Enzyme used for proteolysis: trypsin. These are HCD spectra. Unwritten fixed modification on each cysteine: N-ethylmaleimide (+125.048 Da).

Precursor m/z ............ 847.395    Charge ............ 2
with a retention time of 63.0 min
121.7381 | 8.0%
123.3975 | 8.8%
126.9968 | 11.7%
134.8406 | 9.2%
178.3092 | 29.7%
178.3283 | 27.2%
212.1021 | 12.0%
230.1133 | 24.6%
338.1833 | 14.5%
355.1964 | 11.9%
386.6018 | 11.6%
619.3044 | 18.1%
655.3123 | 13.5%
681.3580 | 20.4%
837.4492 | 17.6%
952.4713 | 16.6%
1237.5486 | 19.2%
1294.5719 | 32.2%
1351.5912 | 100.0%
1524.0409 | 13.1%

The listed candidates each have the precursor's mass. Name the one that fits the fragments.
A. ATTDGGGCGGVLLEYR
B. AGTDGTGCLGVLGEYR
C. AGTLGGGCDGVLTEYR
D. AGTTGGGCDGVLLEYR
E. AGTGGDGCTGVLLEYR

Choice C (AGTLGGGCDGVLTEYR). Count of matched b and y ions: 1 for A, 2 for B, 8 for C, 2 for D and 2 for E.

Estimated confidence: 99%
Assignments:
y12: 1351.5912
y11: 1294.5719
b3: 230.1133
y5: 681.3580
y10: 1237.5486
y7: 837.4492
y8: 952.4713
y2: 338.1833
b3-H2O: 212.1021